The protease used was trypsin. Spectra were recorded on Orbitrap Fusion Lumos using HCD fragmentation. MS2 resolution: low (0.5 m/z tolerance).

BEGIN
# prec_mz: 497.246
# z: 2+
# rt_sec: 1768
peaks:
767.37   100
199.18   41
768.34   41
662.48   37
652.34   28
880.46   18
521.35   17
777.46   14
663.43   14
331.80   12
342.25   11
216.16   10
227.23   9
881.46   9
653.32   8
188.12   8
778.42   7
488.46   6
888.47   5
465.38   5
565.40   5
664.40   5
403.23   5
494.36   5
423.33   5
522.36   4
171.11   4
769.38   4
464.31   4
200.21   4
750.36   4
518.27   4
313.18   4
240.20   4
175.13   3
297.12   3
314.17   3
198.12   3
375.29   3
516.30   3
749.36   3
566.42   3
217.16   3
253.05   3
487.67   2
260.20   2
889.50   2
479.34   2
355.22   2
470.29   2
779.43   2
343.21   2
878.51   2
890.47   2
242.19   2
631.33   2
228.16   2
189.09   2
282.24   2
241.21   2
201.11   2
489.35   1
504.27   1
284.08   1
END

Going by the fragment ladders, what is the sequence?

The 2+ precursor at m/z 497.246 corresponds to a neutral mass of 992.477 Da.

Series: y; read from: C-terminus; start: water plus a proton (19.018):
y1 175.13: +156.11 = R
y(n) 464.31: +289.18 = tentatively C + W, order unknown
y(n) 521.35: +57.04 = G
y(n) 652.34: +130.99 = M
y(n) 767.37: +115.03 = D
y(n) 880.46: +113.09 = L/I
Whole peptide (MH+) minus the last y ion: 113.02 = L/I

We read the b series from the N-terminus, starting from a proton (1.007):
b2 227.23: +226.22 = tentatively E + P, or L/I + L/I, order unknown
b3 342.25: +115.02 = D

What the steps support is LLDMG<289.18>R; they leave the rest open. Each L may be isoleucine.

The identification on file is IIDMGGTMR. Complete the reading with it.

289.18 = GTM (calculated 289.110)
The whole peptide comes to 992.478 Da, against 992.477 measured.

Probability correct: 0.99
Fragment annotation: y7 at 767.37; a2 at 199.18; y7 13C at 768.34; y6 at 652.34; y8 at 880.46; y5 at 521.35; b3 at 342.25; b2 at 227.23; y8 13C at 881.46; y6 13C at 653.32; y5 13C at 522.36; y4 at 464.31; y7-NH3 at 750.36; y1 at 175.13; y7-H2O at 749.36